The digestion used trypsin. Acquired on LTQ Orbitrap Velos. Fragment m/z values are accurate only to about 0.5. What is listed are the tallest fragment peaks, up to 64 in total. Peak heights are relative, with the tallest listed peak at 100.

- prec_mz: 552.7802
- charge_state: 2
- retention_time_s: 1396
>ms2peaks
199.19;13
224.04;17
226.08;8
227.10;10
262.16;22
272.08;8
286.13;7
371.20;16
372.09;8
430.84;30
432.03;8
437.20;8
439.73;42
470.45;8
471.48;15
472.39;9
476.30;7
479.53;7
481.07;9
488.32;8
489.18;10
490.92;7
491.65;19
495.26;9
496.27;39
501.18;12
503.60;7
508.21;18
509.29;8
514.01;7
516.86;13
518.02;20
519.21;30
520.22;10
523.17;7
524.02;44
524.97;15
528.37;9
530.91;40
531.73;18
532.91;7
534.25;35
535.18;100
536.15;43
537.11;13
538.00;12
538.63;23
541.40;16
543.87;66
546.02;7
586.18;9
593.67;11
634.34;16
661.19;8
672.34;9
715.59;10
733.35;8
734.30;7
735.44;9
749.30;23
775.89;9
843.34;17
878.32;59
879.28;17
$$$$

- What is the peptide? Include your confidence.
  LLEDDKESR (confidence 99%)

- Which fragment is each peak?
  262.16  y2
519.21  y4
634.34  y5
749.30  y6
878.32  y7
439.73  y7 2+
496.27  y8 2+
227.10  b2
586.18  b5
843.34  b7
199.19  a2
543.87  p-H2O 2+
520.22  y4 iso1
879.28  y7 iso1

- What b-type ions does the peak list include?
  b2, b5 and b7.

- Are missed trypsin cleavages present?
  Yes, 1: after K6.

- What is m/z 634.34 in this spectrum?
  The peak at m/z 634.34 is y5: the last 5 residues (DKESR), charge 1+.